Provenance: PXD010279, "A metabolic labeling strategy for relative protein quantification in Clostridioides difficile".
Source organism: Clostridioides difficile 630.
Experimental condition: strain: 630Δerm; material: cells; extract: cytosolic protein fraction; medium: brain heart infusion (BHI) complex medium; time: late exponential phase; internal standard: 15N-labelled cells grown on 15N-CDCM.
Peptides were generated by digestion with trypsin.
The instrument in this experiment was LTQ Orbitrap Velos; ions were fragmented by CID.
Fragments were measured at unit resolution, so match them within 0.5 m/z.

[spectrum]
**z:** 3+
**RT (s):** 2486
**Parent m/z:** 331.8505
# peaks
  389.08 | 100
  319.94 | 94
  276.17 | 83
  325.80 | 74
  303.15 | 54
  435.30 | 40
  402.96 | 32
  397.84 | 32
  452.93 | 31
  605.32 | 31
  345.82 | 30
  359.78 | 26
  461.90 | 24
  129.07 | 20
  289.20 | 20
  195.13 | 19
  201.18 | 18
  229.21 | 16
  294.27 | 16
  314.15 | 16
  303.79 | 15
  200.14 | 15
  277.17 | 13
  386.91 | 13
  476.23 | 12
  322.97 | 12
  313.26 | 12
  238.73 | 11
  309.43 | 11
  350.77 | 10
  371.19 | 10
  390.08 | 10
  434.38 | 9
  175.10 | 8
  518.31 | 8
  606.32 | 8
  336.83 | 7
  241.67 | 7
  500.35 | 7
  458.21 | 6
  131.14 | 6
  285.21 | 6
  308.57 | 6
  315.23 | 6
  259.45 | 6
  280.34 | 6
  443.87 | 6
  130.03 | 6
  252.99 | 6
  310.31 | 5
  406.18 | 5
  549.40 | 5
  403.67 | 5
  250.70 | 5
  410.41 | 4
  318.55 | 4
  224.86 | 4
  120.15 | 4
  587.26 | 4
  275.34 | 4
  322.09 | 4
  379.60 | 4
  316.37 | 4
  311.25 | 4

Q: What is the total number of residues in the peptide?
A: Residue count: 8.

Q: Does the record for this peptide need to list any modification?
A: No modifications to list.

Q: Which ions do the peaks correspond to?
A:
y1 +R 175.10
y2 +T 276.17
y3^2 +L 195.13
y4 +E 518.31
y6^2 +FE 397.84
y7^2 +K 461.90
b2 +AK 200.14
b4 +FE 476.23
b4^2 238.73
b5 +E 605.32
b5^2 303.15
b6^2 +L 359.78
b7^2 +T 410.41
b4-18 458.21
b5-18 587.26
b5-18^2 294.27
b6-18^2 350.77
precursor-18^3 325.80
imm(F) 120.15
b5 13C 606.32

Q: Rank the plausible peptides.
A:
* AKFEELTR (99%)

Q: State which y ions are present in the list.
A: y1, y2, y3, y4, y6 and y7.

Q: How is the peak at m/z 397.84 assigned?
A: It is y6^2 at m/z 397.84: the last 6 residues (FEELTR), charge 2+.

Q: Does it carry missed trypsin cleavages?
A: 1: after K2.

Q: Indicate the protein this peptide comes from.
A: Chaperone protein DnaK (dnaK, Q182E8), residues 275 to 282.